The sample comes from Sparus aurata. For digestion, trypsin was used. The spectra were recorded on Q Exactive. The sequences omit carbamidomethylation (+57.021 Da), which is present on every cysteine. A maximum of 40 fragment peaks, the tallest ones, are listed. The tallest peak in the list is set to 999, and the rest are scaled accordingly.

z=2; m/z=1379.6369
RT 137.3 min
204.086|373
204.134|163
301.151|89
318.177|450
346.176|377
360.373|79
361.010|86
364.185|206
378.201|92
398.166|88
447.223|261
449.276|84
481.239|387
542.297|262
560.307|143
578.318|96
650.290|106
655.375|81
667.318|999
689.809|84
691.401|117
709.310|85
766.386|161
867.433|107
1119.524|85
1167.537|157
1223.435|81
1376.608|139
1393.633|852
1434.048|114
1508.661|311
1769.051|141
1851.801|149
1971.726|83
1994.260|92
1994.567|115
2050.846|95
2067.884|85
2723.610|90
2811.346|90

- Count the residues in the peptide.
  24 amino acid residues.

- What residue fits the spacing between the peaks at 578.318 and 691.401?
  A residue mass of 113.084, that of leucine or isoleucine (L/I), matches the observed gap of 113.083.

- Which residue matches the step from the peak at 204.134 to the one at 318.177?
  The peaks are 114.043 apart, matching asparagine (N) with residue mass 114.043.

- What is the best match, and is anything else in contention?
  * LSYITLDTDDIDPEGNETVWYNGK (confidence 0.99)

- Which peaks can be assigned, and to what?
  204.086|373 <?>
204.134|163 <y2>
301.151|89 <y3-NH3>
318.177|450 <y3>
346.176|377 <b3-H2O>
360.373|79 <?>
361.010|86 <?>
364.185|206 <b3>
378.201|92 <internal YIT>
398.166|88 <internal PEGN>
447.223|261 <?>
449.276|84 <?>
481.239|387 <y4>
542.297|262 <?>
560.307|143 <b5-H2O>
578.318|96 <b5>
650.290|106 <y5-NH3>
655.375|81 <?>
667.318|999 <y5>
689.809|84 <?>
691.401|117 <b6>
709.310|85 <?>
766.386|161 <y6>
867.433|107 <y7>
1119.524|85 <b10-H2O>
1167.537|157 <y10>
1223.435|81 <?>
1376.608|139 <y12-NH3>
1393.633|852 <y12>
1434.048|114 <?>
1508.661|311 <y13>
1769.051|141 <?>
1851.801|149 <y16>
1971.726|83 <?>
1994.260|92 <?>
1994.567|115 <?>
2050.846|95 <y18-NH3>
2067.884|85 <y18>
2723.610|90 <?>
2811.346|90 <?>

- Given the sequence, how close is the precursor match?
  Taking 1379.6401 as the calculated m/z, the error equals -2.4 ppm.

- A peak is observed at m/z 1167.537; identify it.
  Assignment for m/z 1167.537: y10, i.e. the last 10 residues (GNETVWYNGK), charge 1+.

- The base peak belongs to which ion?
  The ion observed at m/z 667.318 is y5. It represents the last 5 residues (WYNGK), charge 1+.

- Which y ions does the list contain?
  y2, y3, y4, y5, y6, y7, y10, y12, y13, y16 and y18.